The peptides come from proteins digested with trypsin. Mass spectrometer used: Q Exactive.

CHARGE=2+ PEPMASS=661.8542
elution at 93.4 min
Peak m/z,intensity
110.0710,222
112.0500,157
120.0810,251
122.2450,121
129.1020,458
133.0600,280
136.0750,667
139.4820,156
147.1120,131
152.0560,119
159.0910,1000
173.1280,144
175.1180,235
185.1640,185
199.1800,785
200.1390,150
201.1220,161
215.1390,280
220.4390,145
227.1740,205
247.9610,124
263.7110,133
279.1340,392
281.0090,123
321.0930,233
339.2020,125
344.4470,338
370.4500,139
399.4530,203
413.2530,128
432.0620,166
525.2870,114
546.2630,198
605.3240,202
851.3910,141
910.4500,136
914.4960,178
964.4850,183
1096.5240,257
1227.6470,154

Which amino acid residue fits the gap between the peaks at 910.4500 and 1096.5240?
Spacing 186.0740 -> tryptophan (W), residue mass 186.0793.

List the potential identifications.
LLWLNHHYIN
Estimated probability: 98%

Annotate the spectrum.
159.09 [immonium W], 199.18 [a2], 136.08 [immonium Y], 133.06 [y1], 1096.52 [y8], 110.07 [immonium H], 227.17 [b2], 546.26 [y4], 914.50 [b7], 910.45 [y7], 413.25 [b3]

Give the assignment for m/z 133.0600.
Ion: y1. m/z: 133.0600. Corresponds to the last residue (N), charge 1+.